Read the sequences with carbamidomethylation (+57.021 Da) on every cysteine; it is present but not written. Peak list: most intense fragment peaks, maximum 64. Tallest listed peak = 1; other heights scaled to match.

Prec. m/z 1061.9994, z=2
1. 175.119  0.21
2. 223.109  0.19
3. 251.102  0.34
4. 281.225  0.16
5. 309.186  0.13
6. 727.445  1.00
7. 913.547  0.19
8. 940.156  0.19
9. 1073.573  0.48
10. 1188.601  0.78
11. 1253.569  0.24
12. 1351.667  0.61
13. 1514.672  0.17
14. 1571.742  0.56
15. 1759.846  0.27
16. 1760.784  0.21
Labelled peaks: 175.119 -> y(1) +R, 727.445 -> y(6), 913.547 -> y(8) +SV, 1073.573 -> y(9) +C, 1188.601 -> y(10) +N(+0.98), 1351.667 -> y(11) +Y, 1571.742 -> y(13) +GY, 251.102 -> b(2) +SY, 223.109 -> a(2)
First choice: SYIGMGYYN(+0.98)CSVPQTILR (confidence 99%)
Elemental formula: C94H143N23O29S2
Theoretical neutral mass: 2121.9863 Da
Error: -1.0 ppm
Share of listed intensity explained: 76%
Cleavages seen: 8 of 17
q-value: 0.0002
Protein's organism: Homo sapiens
Observed mass: 2121.984 Da
Order taken from the database: S1-Y2, I3-M5, G6-Y7, S11-V12, P13-L17

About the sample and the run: Sample organism: Homo sapiens. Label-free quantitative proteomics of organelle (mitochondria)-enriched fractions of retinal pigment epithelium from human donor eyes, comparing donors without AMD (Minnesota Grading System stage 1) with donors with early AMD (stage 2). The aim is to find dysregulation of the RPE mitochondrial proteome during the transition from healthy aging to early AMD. Experimental condition: material: retinal pigment epithelium, organelle-enriched fraction; clinical group: early AMD (Minnesota Grading System stage 2). Proteolysis: trypsin. The instrument in this experiment was Orbitrap Fusion Lumos.